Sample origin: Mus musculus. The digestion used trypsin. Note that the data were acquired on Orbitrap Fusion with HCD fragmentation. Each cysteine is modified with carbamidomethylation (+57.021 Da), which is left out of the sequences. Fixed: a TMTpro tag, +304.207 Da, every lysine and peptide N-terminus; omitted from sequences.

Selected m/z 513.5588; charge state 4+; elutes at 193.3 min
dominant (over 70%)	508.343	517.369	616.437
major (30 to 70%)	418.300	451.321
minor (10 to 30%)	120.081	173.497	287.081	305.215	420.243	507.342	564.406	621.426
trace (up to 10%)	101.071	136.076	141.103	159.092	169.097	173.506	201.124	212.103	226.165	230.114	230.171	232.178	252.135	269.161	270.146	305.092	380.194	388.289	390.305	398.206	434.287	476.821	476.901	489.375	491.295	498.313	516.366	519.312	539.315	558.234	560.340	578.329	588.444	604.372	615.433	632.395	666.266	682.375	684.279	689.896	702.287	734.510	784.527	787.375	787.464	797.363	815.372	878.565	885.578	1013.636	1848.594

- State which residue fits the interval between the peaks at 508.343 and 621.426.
  Delta = 113.083; match: leucine or isoleucine (L/I) (residue mass 113.084).

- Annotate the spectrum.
  y(1) 451.321, y(1)(2+) 226.165, y(2) 508.343, y(3) 621.426, y(4) 734.510, y(6) 878.565, b(1) 418.300, b(2) 517.369, b(3) 616.437, b(5) 784.527, b(6) 885.578, b(7) 1013.636, a(1) 390.305, a(2) 489.375, a(3) 588.444, int. PA-CO 141.103, int. PA 169.097, int. SL 201.124, int. TQ-H2O 212.103, int. TQ 230.114, int. PAT-H2O 252.135, int. PAT 270.146, int. CGS-H2O 287.081, int. CGS 305.092, int. PATQ 398.206, int. PATQC 558.234, Q immonium 101.071, intact tag 305.215

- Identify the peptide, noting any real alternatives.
  1. LVVPATQCGSLIGK | 0.99

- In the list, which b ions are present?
  b1, b2, b3, b5, b6 and b7.

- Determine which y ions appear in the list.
  y1, y2, y3, y4 and y6.

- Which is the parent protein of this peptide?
  Poly(rC)-binding protein 1 (Pcbp1, P60335), residues 102 to 115.